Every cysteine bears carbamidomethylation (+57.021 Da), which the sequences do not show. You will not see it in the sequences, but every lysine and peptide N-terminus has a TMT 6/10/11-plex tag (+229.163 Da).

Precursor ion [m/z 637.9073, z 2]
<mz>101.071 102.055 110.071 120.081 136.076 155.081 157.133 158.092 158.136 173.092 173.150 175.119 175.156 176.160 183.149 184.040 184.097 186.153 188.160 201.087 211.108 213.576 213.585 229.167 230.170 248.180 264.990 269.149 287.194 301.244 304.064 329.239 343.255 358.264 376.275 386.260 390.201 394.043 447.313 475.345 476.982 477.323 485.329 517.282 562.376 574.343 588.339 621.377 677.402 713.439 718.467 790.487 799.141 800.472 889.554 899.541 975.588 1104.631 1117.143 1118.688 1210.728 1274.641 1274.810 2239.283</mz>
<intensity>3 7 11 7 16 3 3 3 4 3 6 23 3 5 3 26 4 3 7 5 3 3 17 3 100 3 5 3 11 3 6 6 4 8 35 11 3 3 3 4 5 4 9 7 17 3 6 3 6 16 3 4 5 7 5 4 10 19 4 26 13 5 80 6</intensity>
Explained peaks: 230.170: intact tag, 287.194: b1+, 358.264: a2+, 376.275: y1+, 386.260: b2+, 475.345: y2+, 485.329: b3+, 562.376: y3+, 677.402: y4+, 713.439: b5+, 790.487: y5+, 800.472: b6+, 889.554: y6+, 899.541: b7+, 1274.810: precursor+
Match: GVVLDSVK - 0.99
Modified residues: only the fixed ones | Elemental formula: C52[13C]8H105N11[15N]2O16 | Calculated mass: 1273.8011 Da | Bond coverage: 7 of 7 | From protein: Rab15 effector protein (REP15, Q6BDI9) | Position in protein: 177-184 | Neutral mass: 1273.800 Da

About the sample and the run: Sample origin: Homo sapiens. Conditions of this sample: material: esophageal biopsy; multiplexed: Barrett's esophagus, paired adjacent normal and non-Barrett's control biopsies. The protein sample was treated with trypsin for digestion. Which instrument? Q Exactive HF-X. These are deconvoluted peaks, so an ion of higher charge, the precursor included, can appear at its 1+ m/z.